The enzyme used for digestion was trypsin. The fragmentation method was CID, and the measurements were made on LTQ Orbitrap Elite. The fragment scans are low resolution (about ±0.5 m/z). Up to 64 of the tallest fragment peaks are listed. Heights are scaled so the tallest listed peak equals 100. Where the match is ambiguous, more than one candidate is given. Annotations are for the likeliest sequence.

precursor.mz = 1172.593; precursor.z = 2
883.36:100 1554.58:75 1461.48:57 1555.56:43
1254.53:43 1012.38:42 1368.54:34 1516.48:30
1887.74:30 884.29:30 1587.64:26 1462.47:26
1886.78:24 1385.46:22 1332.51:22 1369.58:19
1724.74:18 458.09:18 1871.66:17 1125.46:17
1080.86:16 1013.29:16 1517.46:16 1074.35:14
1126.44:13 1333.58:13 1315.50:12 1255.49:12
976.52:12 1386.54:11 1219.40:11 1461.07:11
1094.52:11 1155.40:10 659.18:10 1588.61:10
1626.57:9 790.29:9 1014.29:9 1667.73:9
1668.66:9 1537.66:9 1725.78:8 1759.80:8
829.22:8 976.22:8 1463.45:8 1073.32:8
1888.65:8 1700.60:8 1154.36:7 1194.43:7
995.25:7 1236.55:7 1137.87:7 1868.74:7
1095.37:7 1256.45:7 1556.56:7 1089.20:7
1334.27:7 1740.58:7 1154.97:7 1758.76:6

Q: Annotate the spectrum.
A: {"458.09": "y4", "883.36": "y8", "1012.38": "y9 +E", "1125.46": "y10 +I", "1254.53": "y11 +E", "1368.54": "y12 +N", "1554.58": "y13 +W", "1667.73": "y14 +I", "1724.74": "y15 +G", "1871.66": "y16 +F", "790.29": "b7", "976.52": "b8 +W", "1219.40": "b10 +NE", "1332.51": "b11 +I", "1461.48": "b12 +E", "1758.76": "b15 +PEA", "1886.78": "b16 +Q", "995.25": "y9-NH3", "1236.55": "y11-H2O", "1537.66": "y13-NH3", "659.18": "b6-H2O", "1073.32": "b9-NH3", "1315.50": "b11-NH3", "1740.58": "b15-H2O", "1868.74": "b16-H2O", "884.29": "y8 iso1", "1013.29": "y9 iso1", "1126.44": "y10 iso1", "1255.49": "y11 iso1", "1333.58": "b11 iso1", "1369.58": "y12 iso1", "1462.47": "b12 iso1", "1555.56": "y13 iso1", "1668.66": "y14 iso1", "1725.78": "y15 iso1", "1759.80": "b15 iso1", "1887.74": "b16 iso1"}

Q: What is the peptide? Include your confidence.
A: MLDIFGIWNEIEPEAQPITK, probability 85%; none of these, probability 15%

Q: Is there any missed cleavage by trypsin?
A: The peptide contains none.

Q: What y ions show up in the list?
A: y4, y8, y9, y10, y11, y12, y13, y14, y15 and y16.

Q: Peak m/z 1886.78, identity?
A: That's b16 at m/z 1886.78, in other words the first 16 residues (MLDIFGIWNEIEPEAQ), charge 1+.

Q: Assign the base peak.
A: m/z 883.36 corresponds to y8, i.e. the last 8 residues (PEAQPITK), charge 1+.